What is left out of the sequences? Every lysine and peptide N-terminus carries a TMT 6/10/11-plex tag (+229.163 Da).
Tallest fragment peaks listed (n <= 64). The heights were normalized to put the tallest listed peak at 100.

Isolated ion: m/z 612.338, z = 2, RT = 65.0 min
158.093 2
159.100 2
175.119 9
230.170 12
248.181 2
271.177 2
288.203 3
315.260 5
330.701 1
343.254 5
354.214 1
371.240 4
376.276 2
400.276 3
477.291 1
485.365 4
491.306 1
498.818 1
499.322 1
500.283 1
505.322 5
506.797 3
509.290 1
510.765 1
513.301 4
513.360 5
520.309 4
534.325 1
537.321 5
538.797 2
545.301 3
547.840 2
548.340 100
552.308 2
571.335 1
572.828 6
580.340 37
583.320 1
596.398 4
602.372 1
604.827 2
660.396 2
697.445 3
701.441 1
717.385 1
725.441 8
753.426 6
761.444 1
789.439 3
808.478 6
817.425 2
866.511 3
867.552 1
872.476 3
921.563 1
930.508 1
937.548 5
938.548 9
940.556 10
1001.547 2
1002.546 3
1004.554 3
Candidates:
#1 LGLM(+15.99)EM(+15.99)IR	fairly confident, 90%
PTMs: oxidation on M4 and oxidation on M6
Explained intensity: 35%
Bond coverage: 7 of 7
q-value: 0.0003
What each peak is: 158.09 [y1-NH3], 175.12 [y1], 230.17 [whole tag], 271.18 [y2-NH3], 288.20 [y2], 315.26 [a1], 343.25 [b1], 371.24 [y3-CH4SO], 400.28 [b2], 485.37 [a3], 500.28 [y4-CH4SO], 513.36 [b3], 580.34 [precursor-CH4SO++], 596.40 [b4-CH4SO], 660.40 [b4], 725.44 [b5-CH4SO], 761.44 [a5], 789.44 [b5], 817.43 [y7-CH4SO], 872.48 [b6-CH4SO]

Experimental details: The sample analysed here came from Drosophila melanogaster. Sample conditions: run type: fraction series; strain: w1118; material: thorax (skeletal muscle), male; mixed conditions: age 1 week and 8 weeks; fraction: 14. Proteins were cut into peptides with trypsin. Instrument: Orbitrap Fusion; fragmentation: HCD.